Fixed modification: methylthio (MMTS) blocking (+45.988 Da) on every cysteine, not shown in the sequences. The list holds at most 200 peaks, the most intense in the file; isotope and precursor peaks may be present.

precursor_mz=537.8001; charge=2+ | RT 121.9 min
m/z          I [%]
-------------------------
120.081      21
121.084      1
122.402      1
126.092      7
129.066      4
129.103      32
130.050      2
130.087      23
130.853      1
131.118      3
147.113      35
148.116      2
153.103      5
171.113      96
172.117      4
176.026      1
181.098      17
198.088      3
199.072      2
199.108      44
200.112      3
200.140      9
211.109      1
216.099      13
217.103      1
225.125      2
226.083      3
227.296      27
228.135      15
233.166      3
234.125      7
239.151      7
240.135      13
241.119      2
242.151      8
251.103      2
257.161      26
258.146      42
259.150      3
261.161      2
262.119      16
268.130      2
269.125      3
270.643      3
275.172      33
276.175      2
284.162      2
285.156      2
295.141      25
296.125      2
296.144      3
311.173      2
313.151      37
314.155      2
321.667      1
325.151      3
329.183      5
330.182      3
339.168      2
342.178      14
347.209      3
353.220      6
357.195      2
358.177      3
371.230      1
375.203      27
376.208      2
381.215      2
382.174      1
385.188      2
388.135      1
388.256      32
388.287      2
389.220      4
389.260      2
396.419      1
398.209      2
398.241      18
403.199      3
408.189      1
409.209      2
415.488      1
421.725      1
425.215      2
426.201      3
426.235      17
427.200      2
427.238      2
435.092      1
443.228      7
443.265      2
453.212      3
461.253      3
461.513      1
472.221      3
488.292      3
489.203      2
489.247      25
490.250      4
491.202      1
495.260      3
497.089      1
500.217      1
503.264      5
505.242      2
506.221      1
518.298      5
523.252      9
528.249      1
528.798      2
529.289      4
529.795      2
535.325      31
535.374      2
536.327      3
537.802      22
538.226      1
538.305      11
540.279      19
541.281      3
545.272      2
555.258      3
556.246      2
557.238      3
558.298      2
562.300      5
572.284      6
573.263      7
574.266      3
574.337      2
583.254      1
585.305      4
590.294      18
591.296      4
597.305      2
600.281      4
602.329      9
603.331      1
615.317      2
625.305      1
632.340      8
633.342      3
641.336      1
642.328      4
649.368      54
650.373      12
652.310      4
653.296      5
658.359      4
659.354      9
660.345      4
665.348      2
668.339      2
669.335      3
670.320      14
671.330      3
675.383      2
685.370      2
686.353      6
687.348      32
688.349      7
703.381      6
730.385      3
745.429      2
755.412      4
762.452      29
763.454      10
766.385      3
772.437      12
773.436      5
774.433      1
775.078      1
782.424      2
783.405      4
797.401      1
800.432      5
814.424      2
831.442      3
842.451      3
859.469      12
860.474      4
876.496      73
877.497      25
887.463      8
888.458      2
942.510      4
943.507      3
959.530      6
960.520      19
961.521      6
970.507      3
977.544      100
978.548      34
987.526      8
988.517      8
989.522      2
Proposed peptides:
#1 PTNINFLQK	firm, 99%
Molecular formula: C49H79N13O14; Theoretical neutral mass: 1073.5869 Da; Mass error: -1.2 ppm; Matched intensity: 79%; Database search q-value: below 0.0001; Measured neutral mass: 1073.586 Da; Order taken from the database: none
Peaks accounted for: 147.113 is y1 | 275.172 is y2 | 388.256 is y3 | 535.325 is y4 | 649.368 is y5 | 762.452 is y6 | 876.496 is y7 | 977.544 is y8 | 199.108 is b2 | 313.151 is b3 | 426.235 is b4 | 540.279 is b5 | 687.348 is b6 | 800.432 is b7 | 129.103 is y1-18 | 130.087 is y1-17 | 257.161 is y2-18 | 258.146 is y2-17 | 371.230 is y3-17 | 518.298 is y4-17 | 632.340 is y5-17 | 745.429 is y6-17 | 859.469 is y7-17 | 959.530 is y8-18 | 960.520 is y8-17 | 181.098 is b2-18 | 295.141 is b3-18 | 296.125 is b3-17 | 409.209 is b4-17 | 523.252 is b5-17 | 669.335 is b6-18 | 670.320 is b6-17 | 782.424 is b7-18 | 783.405 is b7-17 | 171.113 is a2 | 285.156 is a3 | 398.241 is a4 | 659.354 is a6 | 772.437 is a7 | 528.798 is p-18^2 | 529.289 is p-17^2 | 537.802 is p^2 | 198.088 is internal TN-18 | 200.140 is internal NI-28 | 216.099 is internal TN | 228.135 is internal NI | 233.166 is internal FL-28 | 234.125 is internal NF-28 | 242.151 is internal LQ | 261.161 is internal FL | 262.119 is internal NF | 311.173 is internal TNI-18 | 329.183 is internal TNI | 342.178 is internal NIN | 375.203 is internal INF | 389.220 is internal FLQ | 443.228 is internal TNIN | 488.292 is internal INFL | 489.247 is internal NINF | 503.264 is internal NFLQ | 120.081 is Imm-F | 121.084 is Imm-F M+1 | 148.116 is y1 M+1 | 172.117 is a2 M+1 | 200.112 is b2 M+1 | 217.103 is internal TN M+1 | 259.150 is y2-17 M+1 | 276.175 is y2 M+1 | 296.144 is b3-18 M+1 | 314.155 is b3 M+1 | 376.208 is internal INF M+1 | 389.260 is y3 M+1 | 427.238 is b4 M+1 | 490.250 is internal NINF M+1 | 529.795 is p-17^2 M+1 | 536.327 is y4 M+1 | 538.305 is p^2 M+1 | 541.281 is b5 M+1 | 633.342 is y5-17 M+1 | 650.373 is y5 M+1 | 688.349 is b6 M+1 | 763.454 is y6 M+1 | 773.436 is a7 M+1 | 774.433 is a7 M+2 | 860.474 is y7-17 M+1 | 877.497 is y7 M+1 | 961.521 is y8-17 M+1 | 978.548 is y8 M+1

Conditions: The sample material stems from Arabidopsis thaliana. Experimental condition: strain: Col-0; material: seedlings, 7-day-old; extract: streptavidin pull-down of biotinylated proteins, on-bead trypsin digest. Enzyme used for proteolysis: trypsin. Fragment spectra were generated by HCD and measured on Orbitrap Exploris 480.